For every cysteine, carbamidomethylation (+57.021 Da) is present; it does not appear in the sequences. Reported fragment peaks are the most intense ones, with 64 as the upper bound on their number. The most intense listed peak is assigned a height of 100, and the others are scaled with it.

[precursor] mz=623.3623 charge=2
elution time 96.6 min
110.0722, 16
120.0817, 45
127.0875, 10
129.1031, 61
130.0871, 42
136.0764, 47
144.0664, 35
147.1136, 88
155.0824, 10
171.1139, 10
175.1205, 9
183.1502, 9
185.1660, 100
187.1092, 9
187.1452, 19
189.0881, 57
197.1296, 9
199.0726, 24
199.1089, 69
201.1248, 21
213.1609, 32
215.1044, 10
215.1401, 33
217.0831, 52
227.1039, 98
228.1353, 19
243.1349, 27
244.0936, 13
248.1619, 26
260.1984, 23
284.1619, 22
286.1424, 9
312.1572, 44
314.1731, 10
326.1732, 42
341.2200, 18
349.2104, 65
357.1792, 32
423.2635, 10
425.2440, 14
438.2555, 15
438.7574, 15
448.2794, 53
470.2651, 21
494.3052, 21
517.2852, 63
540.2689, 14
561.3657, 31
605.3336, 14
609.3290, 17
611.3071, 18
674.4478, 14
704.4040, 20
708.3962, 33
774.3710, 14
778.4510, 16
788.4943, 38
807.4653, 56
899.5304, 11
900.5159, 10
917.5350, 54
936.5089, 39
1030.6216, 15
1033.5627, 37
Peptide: IVPEVVDAYIK
ID confidence: very high
Modified residues: none
Formula: C59H96N12O17
Matched intensity: 40%
Cleavages seen: 9 of 10
Precursor neutral mass: 1244.710 Da
Cleavage: one end was not made by the enzyme
Fragment matches: 129.1031 y1-H2O, 130.0871 y1-NH3, 136.0764 immonium Y, 147.1136 y1, 185.1660 a2, 213.1609 b2, 260.1984 y2, 286.1424 internal VDA, 314.1731 internal VVD, 326.1732 internal VPE, 423.2635 y3, 425.2440 internal VPEV, 494.3052 y4, 517.2852 y9++, 540.2689 internal PEVVD, 609.3290 y5, 611.3071 internal PEVVDA, 708.3962 y6, 807.4653 y7, 936.5089 y8, 1033.5627 y9

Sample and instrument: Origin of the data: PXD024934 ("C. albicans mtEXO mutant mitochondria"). Sample from Candida albicans. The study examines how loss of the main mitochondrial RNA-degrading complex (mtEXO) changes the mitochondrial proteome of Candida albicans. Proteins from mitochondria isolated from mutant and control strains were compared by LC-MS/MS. The peptides result from digestion with trypsin. Tandem mass spectra were obtained on LTQ Orbitrap Elite by means of HCD fragmentation.